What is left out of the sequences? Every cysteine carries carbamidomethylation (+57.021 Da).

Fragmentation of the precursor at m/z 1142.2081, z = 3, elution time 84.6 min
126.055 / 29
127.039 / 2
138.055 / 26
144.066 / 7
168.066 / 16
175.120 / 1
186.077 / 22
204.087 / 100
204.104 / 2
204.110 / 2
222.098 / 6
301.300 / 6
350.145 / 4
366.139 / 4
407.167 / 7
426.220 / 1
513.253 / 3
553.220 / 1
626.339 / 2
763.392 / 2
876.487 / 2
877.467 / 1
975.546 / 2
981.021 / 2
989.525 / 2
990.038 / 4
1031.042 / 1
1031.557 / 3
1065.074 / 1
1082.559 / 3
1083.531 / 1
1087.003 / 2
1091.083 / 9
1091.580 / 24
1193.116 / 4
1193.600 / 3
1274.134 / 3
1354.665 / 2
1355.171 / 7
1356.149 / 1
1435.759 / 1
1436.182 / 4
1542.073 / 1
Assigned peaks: 204.087 HexNAc; 138.055 HexNAc fragment; 186.077 HexNAc-H2O; 168.066 HexNAc-2H2O; 1091.083 Y1++; 144.066 HexNAc fragment; 366.139 HexHexNAc; 513.253 y4; 763.392 y6; 626.339 y5; 975.546 y8; 1354.665 Y4++; 876.487 y7; 989.525 Y0++; 175.120 y1; 426.220 y3
Likeliest peptide: NSFNISNLLVLHLSHNR plus an N-glycan near 1445 Da; its composition is open, taking the precursor as the M+2 isotope peak
Probability: 90%
Measured neutral mass: 3423.602 Da

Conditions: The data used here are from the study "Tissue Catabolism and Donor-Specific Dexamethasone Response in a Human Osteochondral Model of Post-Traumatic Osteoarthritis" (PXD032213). Organism(s): Homo sapiens. Sample conditions: material: articular cartilage; clinical group: normal (Collins grade 0-1); treatment: no treatment; time: 21 days culture; medium: low-glucose phenol red-free DMEM. Peptides were produced with trypsin as the protease. Acquisition details: instrument Q Exactive HF-X, fragmentation HCD.